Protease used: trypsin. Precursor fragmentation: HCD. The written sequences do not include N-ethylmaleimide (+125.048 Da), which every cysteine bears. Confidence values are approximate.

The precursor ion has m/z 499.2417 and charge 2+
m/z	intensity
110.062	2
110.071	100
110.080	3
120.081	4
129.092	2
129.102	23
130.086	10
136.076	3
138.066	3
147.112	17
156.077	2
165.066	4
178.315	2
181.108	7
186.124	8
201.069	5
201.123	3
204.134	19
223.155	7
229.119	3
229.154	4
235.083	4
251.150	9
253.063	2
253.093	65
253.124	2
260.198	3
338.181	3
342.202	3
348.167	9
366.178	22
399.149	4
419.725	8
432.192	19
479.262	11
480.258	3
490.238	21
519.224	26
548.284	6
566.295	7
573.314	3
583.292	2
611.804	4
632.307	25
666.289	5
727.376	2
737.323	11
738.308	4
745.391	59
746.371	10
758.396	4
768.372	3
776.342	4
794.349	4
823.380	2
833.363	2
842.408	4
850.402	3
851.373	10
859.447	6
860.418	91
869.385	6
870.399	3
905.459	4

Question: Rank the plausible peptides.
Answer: HDILSCGK (0.99)

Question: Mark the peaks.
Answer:
| m/z | ion |
|---|---|
| 110.071 | Imm-H |
| 860.418 | y7 |
| 253.093 | b2 |
| 745.391 | y6 |
| 519.224 | y4 |
| 632.307 | y5 |
| 129.102 | y1-H2O |
| 366.178 | b3 |
| 490.238 | precursor-H2O^2 |
| 204.134 | y2 |
| 432.192 | y3 |
| 147.112 | y1 |
| 479.262 | b4 |
| 851.373 | b7 |
| 130.086 | y1-NH3 |
| 348.167 | b3-H2O |
| 186.124 | y2-H2O |
| 566.295 | b5 |
| 548.284 | b5-H2O |
| 794.349 | b6 |
| 842.408 | y7-H2O |
| 776.342 | b6-H2O |
| 235.083 | b2-H2O |
| 201.123 | int(LS) |
| 229.119 | int(DI) |
| 342.202 | int(DIL) |
| 338.181 | a3 |
| 823.380 | a7 |
| 727.376 | y6-H2O |
| 833.363 | b7-H2O |

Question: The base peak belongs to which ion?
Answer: mz=110.071; ion=Imm-H; description=the immonium ion of histidine

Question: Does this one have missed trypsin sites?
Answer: The peptide contains none.